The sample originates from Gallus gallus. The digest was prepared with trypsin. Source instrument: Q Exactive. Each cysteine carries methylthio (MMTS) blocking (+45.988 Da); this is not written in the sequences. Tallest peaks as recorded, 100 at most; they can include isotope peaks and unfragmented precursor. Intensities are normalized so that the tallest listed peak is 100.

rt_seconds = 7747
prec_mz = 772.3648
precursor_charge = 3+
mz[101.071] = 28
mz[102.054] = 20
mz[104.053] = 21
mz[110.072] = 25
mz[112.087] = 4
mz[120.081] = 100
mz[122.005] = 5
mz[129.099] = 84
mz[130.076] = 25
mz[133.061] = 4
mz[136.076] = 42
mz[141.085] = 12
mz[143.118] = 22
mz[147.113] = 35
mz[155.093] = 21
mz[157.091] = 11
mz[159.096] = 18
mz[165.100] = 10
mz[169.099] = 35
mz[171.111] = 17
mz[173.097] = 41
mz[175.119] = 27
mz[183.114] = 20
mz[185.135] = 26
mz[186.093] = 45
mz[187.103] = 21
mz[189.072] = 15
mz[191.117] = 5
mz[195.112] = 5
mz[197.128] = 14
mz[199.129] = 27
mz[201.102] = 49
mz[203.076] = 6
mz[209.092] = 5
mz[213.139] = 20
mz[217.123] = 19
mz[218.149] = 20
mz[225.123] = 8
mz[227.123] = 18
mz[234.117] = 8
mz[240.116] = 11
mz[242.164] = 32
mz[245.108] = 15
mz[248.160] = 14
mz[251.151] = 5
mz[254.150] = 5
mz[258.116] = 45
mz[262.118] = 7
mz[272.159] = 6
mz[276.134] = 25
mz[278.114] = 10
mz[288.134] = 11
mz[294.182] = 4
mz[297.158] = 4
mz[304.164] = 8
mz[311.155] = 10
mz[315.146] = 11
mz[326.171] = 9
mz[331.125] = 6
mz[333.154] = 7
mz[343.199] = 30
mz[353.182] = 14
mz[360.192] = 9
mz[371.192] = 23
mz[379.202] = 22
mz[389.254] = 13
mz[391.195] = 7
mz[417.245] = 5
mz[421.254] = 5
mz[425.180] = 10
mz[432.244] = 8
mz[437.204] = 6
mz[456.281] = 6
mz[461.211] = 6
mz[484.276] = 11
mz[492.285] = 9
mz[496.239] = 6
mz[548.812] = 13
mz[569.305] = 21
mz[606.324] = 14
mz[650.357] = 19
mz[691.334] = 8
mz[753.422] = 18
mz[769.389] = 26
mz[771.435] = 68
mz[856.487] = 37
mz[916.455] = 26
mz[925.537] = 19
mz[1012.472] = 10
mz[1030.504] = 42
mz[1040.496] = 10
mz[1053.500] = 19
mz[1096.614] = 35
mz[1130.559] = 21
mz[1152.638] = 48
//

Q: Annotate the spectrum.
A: y1 +K = 147.113 | y2 +T = 248.160 | y3 +M = 379.202 | y4 +I = 492.285 | y5 +N = 606.324 | y6 +Y = 769.389 | y7 +F = 916.455 | y8 +N = 1030.504 | b4 = 371.192 | b5 +I = 484.276 | b4-H2O = 353.182 | a4 = 343.199 | a5 = 456.281 | int(NTD) = 331.125 | int(YNI) = 391.195 | int(NFY) = 425.180 | imm(E) = 102.054 | imm(M) = 104.053 | imm(F) = 120.081 | imm(Y) = 136.076

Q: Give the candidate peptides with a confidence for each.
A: AEGIIEENTDNVNFYNIMTK
Posterior probability: 99%
Other contenders: none close

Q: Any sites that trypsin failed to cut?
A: None present.

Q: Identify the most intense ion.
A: It is imm(F) at m/z 120.081: the immonium ion of phenylalanine.

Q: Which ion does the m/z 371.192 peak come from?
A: The m/z 371.192 peak is b4, meaning the first 4 residues (AEGI), charge 1+.